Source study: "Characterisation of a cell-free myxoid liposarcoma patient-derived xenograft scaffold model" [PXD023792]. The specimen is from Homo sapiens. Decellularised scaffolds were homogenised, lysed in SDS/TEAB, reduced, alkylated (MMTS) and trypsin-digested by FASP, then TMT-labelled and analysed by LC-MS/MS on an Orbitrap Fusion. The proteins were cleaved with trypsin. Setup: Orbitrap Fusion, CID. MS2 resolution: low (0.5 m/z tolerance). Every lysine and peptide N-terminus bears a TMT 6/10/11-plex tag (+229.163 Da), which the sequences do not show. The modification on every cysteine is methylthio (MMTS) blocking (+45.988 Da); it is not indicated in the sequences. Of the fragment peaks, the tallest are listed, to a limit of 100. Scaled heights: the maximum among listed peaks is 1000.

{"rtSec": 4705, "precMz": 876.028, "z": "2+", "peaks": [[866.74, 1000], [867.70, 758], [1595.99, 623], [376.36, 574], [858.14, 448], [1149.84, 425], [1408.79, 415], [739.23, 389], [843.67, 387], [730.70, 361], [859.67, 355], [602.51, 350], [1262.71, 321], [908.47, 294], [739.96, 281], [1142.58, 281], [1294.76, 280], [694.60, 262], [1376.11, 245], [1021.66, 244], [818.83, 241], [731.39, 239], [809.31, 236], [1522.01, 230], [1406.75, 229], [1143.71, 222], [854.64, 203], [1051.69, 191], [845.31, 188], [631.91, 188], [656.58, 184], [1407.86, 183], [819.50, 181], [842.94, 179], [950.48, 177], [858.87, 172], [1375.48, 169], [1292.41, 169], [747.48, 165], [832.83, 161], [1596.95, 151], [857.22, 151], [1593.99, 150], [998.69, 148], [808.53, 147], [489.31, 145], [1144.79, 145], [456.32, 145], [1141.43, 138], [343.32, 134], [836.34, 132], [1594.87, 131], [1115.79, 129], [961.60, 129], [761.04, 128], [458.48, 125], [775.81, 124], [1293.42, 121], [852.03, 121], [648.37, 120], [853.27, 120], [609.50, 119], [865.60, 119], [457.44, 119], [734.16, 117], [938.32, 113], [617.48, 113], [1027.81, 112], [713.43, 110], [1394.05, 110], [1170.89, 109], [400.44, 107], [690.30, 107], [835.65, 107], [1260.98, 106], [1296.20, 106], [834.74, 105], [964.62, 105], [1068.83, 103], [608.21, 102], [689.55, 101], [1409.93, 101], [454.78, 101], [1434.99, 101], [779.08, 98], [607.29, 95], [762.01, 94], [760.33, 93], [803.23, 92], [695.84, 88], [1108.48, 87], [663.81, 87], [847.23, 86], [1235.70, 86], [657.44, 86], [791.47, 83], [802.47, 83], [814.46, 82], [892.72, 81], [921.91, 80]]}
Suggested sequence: STYNNVLQLIK
Match confidence: 99%
PTMs: only the fixed ones
Organism: Homo sapiens
Observed mass: 1750.041 Da
Order taken from the database: T2-Y3
Interpreted peaks:
- y1, 376.36
- b2-H2O, 400.44
- y2, 489.31
- y3, 602.51
- y4, 730.70
- b5-H2O, 791.47
- b5, 809.31
- y5, 843.67
- precursor-H2O++, 866.74
- b6, 908.47
- b7, 1021.66
- b8, 1149.84
- y8, 1170.89
- b9, 1262.71
- y10, 1434.99